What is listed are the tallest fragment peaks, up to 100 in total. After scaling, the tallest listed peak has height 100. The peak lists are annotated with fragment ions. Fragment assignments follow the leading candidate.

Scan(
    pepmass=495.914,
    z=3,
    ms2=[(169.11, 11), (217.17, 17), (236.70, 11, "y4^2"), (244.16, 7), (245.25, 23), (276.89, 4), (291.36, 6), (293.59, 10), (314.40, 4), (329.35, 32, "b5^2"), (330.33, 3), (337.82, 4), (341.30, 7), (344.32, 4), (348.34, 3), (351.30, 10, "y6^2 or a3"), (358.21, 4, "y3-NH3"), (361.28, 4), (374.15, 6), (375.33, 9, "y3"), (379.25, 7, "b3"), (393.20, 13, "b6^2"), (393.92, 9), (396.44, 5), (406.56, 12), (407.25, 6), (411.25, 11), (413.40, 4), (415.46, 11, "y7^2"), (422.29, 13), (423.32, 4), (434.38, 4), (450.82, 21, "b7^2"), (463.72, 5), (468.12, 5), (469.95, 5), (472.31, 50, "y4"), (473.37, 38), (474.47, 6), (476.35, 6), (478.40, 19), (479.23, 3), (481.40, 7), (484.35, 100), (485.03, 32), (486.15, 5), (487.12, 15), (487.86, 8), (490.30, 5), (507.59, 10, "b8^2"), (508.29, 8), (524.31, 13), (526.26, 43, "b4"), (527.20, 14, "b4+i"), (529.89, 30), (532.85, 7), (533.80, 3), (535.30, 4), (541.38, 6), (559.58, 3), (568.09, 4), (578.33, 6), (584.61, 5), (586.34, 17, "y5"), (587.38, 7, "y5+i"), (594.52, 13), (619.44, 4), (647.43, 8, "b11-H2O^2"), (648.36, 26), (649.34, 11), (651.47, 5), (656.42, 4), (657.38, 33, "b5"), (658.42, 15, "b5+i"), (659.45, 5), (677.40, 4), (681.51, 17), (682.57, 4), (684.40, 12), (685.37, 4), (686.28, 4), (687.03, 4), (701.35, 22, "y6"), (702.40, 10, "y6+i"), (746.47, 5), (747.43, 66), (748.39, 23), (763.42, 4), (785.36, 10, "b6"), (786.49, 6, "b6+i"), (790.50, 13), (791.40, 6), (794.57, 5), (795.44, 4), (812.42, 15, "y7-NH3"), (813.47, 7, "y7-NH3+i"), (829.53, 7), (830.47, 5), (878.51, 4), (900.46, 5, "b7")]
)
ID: HIQFMQDNPTVR
Certainty: confident, 99%
Formula: C64H100N20O19S; Bond coverage: 7 of 11; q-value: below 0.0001

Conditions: Species listed for the study: Bathymodiolus thermophilus and Bathymodiolus azoricus. The peptides result from digestion with trypsin. The fragment scans are low resolution (about ±0.5 m/z).